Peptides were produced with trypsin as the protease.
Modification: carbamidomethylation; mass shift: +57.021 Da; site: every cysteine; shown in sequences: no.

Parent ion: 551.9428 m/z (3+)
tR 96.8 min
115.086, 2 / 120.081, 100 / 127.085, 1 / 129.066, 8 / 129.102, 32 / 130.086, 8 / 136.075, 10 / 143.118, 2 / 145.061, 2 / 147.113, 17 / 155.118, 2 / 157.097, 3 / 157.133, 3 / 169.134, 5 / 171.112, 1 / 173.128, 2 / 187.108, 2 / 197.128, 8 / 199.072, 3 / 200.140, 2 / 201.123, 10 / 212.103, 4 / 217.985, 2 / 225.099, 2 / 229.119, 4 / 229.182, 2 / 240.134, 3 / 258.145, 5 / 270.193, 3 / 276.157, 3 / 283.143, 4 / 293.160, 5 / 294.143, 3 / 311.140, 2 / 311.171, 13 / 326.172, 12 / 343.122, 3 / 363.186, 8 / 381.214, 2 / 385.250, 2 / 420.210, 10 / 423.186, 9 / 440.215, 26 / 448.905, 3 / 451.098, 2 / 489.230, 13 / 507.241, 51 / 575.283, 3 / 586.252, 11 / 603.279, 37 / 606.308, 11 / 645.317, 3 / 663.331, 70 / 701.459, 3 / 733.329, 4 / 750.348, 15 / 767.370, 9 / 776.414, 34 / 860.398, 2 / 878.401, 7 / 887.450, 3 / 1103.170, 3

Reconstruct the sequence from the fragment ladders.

The precursor appears at m/z 551.9428 with charge 3+; its neutral mass is 1652.807 Da.

Series: y; read from: C-terminus; start: water plus a proton (19.018):
y1 147.113: +128.095 = K
y2 276.157: +129.044 = E
y3 363.186: +87.029 = S
y4 420.210: +57.024 = G
y5 507.241: +87.031 = S
y6 606.308: +99.067 = V
y7 663.331: +57.023 = G
y8 776.414: +113.083 = L/I
Whole peptide (MH+) minus the last y ion: 877.40 = a gap, not read here

Take a proton (1.007) as the start and read the b series from the N-terminus:
b2 212.103: +211.096 = possibly N + P (order not shown)
b3 311.171: +99.068 = V
b4 440.215: +129.044 = E
b5 603.279: +163.064 = Y
b6 750.348: +147.069 = F
b7 878.401: +128.053 = Q

So far the sequence reads [211.096 Da]VEYFQLGVSGSEK, with masses in place of the unread parts. Leu and Ile weigh the same, so both are written L.

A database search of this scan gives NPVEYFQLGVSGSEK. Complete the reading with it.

211.096 Da is NP, whose residues add up to 211.096.
Whole peptide: calculated 1652.805 Da, measured 1652.807.

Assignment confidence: almost certain, 99%
Interpreted peaks: {"120.081": "immonium F", "663.331": "y7", "507.241": "y5", "603.279": "b5", "776.414": "y8", "129.102": "y1-H2O", "440.215": "b4", "147.113": "y1", "750.348": "b6", "489.230": "y5-H2O", "311.171": "b3", "326.172": "internal PVE", "586.252": "b5-NH3", "606.308": "y6", "420.210": "y4", "136.075": "immonium Y", "201.123": "internal VE-CO", "423.186": "b4-NH3", "130.086": "y1-NH3", "197.128": "internal PV", "363.186": "y3", "878.401": "b7", "293.160": "b3-H2O", "258.145": "y2-H2O", "169.134": "internal PV-CO", "229.119": "internal VE", "283.143": "internal YF-CO", "212.103": "b2", "733.329": "b6-NH3", "575.283": "a5", "645.317": "y7-H2O", "887.450": "y9-NH3", "157.097": "internal GV", "294.143": "b3-NH3", "276.157": "y2", "860.398": "b7-H2O", "311.140": "internal YF", "187.108": "internal VS", "145.061": "internal SG", "143.118": "internal LG-CO", "171.112": "internal LG"}